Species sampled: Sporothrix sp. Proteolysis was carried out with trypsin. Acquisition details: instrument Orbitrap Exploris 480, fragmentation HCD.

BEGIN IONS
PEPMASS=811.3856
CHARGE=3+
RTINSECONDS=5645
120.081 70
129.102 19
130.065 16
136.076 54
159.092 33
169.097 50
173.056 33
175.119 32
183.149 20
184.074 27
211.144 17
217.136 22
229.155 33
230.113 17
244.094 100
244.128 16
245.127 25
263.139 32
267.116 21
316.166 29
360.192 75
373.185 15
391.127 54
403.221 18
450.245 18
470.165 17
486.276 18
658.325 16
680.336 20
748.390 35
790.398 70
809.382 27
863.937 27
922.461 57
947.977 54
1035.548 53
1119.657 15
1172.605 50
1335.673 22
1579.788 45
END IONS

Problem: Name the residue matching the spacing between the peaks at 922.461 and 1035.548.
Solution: Gap 113.087: leucine or isoleucine (L/I), residue mass 113.084.

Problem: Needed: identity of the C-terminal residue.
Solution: Arginine, i.e. R.

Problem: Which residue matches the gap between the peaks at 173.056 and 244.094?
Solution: The distance between the peaks is 71.038, which fits the residue mass of alanine (A), 71.037.

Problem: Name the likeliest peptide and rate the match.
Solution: DGAM[Oxidation]FPAFPFYHLIETEGFAR
Probability: 0.99

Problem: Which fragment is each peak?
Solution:
* 120.081 = immonium F
* 136.076 = immonium Y
* 169.097 = int PA
* 173.056 = b2
* 175.119 = y1
* 217.136 = int FP-CO
* 244.094 = b3
* 245.127 = int FP
* 316.166 = int FPA
* 391.127 = b4
* 450.245 = y4
* 680.336 = y6
* 790.398 = y13 2+
* 809.382 = y7
* 863.937 = y14 2+
* 922.461 = y8
* 947.977 = y16 2+
* 1035.548 = y9
* 1172.605 = y10
* 1335.673 = y11
* 1579.788 = y13